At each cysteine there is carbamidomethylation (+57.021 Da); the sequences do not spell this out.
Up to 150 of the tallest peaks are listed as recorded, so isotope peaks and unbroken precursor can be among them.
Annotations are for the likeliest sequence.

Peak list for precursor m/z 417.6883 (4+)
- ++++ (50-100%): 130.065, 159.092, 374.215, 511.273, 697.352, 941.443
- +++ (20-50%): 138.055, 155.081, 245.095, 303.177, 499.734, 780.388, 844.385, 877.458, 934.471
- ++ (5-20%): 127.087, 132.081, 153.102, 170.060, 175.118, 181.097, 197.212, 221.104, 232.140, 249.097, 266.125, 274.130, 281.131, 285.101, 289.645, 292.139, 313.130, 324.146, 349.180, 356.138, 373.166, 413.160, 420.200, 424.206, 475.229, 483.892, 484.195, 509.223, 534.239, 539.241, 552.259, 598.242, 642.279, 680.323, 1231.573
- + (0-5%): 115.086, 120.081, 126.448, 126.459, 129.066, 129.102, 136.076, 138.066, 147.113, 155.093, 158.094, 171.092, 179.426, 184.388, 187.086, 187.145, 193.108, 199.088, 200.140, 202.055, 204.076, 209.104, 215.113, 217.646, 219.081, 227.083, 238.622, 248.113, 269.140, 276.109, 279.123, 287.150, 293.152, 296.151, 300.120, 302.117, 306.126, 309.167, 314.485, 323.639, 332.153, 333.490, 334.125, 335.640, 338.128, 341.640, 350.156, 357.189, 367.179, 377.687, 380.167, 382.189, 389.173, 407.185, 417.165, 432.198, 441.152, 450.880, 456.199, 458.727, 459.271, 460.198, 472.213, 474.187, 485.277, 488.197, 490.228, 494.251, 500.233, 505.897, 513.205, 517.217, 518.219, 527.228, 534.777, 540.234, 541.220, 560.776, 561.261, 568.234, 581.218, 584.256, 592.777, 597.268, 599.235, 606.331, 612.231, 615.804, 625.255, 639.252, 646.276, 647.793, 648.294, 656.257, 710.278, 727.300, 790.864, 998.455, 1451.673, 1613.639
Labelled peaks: y1 +R = 175.118, y2 +G = 232.140, y3 +A = 303.177, y4 +A = 374.215, y5 +H = 511.273, y6 +W = 697.352, y6²⁺ = 349.180, y7 +M[Oxidation] = 844.385, y8 +P = 941.443, y8³⁺ = 314.485, y9 +G = 998.455, y9²⁺ = 499.734, y9³⁺ = 333.490, y10²⁺ +W = 592.777, y12³⁺ +HQ = 483.892, b2 +AM[Oxidation] = 219.081, b3 +H = 356.138, b4 +Q = 484.195, b5²⁺ +W = 335.640, b6 +G = 727.300, y1-NH3 = 158.094, y2-NH3 = 215.113, y4-NH3 = 357.189, y5-NH3 = 494.251, y6-NH3 = 680.323, y7-CH4SO = 780.388, y10-CH4SO²⁺ = 560.776, y10-NH3²⁺ = 584.256, y11-NH3²⁺ = 648.294, b2-CH4SO = 155.081, b3-CH4SO = 292.139, b3-H2O = 338.128, b4-CH4SO = 420.200, b6-NH3 = 710.278, b10-NH3²⁺ = 639.252, a4 = 456.199, int. AG = 129.066, int. HA = 209.104, int. PM[Oxidation] = 245.095, int. HQ = 266.125, int. M[Oxidation]H = 285.101, int. WH-CO = 296.151, int. GPM[Oxidation] = 302.117, int. WH = 324.146, int. M[Oxidation]HQ = 413.160, int. WGPM[Oxidation] = 488.197, int. HQWG = 509.223, int. PM[Oxidation]WH = 568.234, int. M[Oxidation]HQW = 599.235, imm W = 159.092, y9²⁺+i = 500.233
Putative peptide: AM[Oxidation]HQWGPM[Oxidation]WHAAGR
Certainty: 99%
Formula: C73H102N24O18S2 | Theoretical neutral mass: 1666.7245 Da | Precursor mass error: -0.3 ppm | Bond coverage: 12 of 13 | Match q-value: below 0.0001 | From protein: S-adenosyl-L-methionine-dependent methyltransferase (SMACR_09840, A0A8S8Z961) | Location: 218-231 | Residues whose order the peaks leave open: A1-M2

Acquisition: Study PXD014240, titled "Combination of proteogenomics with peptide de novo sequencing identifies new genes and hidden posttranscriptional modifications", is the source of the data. Species of origin: Sordaria macrospora. Sample conditions: strain: R19027 (wild type); genotype: wild type; genome: PRJNA391581; material: mycelium; time: 7 days; medium: BMM liquid medium; method: trypsin digestion, pH 8. The sample was digested using trypsin.